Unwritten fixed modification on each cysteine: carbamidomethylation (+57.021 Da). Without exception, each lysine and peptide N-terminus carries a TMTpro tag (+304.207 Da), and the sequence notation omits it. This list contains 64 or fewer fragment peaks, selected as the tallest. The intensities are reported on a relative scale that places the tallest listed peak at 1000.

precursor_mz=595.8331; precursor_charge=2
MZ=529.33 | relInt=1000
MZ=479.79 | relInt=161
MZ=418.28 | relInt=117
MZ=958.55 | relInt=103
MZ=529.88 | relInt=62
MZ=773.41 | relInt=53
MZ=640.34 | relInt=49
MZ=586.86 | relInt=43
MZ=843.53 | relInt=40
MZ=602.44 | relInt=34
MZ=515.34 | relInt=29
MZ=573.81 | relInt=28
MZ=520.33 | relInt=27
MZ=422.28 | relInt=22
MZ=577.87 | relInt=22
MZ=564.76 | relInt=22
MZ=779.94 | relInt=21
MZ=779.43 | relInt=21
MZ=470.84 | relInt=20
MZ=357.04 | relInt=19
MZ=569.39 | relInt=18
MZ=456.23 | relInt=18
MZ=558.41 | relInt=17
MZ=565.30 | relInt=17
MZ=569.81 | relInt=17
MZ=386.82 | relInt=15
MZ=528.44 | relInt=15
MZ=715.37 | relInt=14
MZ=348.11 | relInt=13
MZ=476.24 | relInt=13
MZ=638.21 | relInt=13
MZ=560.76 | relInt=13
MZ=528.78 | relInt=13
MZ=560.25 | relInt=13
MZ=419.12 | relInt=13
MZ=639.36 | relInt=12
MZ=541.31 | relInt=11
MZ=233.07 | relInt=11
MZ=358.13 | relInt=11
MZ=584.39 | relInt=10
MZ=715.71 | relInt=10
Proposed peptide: LPSLGADVD (high)
Elemental formula: C46[13C]7H88N10[15N]2O18
Precursor mass error: +0.1 ppm
Explained intensity: 20%
Cleavages seen: 5 of 8
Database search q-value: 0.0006
Protein match: N-carbamoylputrescine amidase (KY5_6137c, A0A291QI86)
Protein positions: 246-254
Protein's organism: Streptomyces formicae
Termini: one end was not made by the enzyme
Order taken from the database: L4-A6, V8-D9
Annotated peaks: {"b1": 418.28, "b1 isotope": 419.12, "b2": 515.34, "parent-H2O 2+": 586.86, "b3": 602.44, "y8": 773.41, "b6": 843.53, "b7": 958.55}

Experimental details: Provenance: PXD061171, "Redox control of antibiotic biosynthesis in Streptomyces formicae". Species: Streptomyces formicae. The sample: material: whole-cell biomass; medium: SFM agar; time: 5 days growth. Protein digestion was performed with trypsin. The instrument in this experiment was Orbitrap Eclipse; ions were fragmented by CID. Fragment m/z values are accurate only to about 0.5.